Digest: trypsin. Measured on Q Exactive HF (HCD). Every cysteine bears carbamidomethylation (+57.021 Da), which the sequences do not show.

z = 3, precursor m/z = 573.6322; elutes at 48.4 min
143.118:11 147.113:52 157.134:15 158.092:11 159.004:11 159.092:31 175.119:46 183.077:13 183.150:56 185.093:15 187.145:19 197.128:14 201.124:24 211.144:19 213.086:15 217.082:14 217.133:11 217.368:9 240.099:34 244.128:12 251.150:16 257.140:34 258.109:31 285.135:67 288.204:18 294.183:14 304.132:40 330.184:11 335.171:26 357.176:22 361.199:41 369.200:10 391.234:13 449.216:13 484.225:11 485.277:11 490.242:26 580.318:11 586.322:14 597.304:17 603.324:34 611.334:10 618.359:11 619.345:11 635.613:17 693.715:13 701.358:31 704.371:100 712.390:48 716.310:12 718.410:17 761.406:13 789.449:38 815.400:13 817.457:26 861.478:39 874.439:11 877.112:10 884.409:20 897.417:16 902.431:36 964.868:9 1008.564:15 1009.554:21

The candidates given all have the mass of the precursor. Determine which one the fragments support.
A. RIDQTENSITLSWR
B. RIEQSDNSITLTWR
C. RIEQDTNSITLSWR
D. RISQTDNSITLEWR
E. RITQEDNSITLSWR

D, sequence RISQTDNSITLEWR. Count of matched b and y ions: 3 for A, 3 for B, 2 for C, 10 for D and 2 for E.

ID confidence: 0.99
Annotation:
704.371 → y5
175.119 → y1
361.199 → y2
902.431 → b8
603.324 → y4
701.358 → b6
159.092 → immonium W
817.457 → y6
490.242 → y3
815.400 → b7
485.277 → b4
158.092 → y1-NH3
874.439 → a8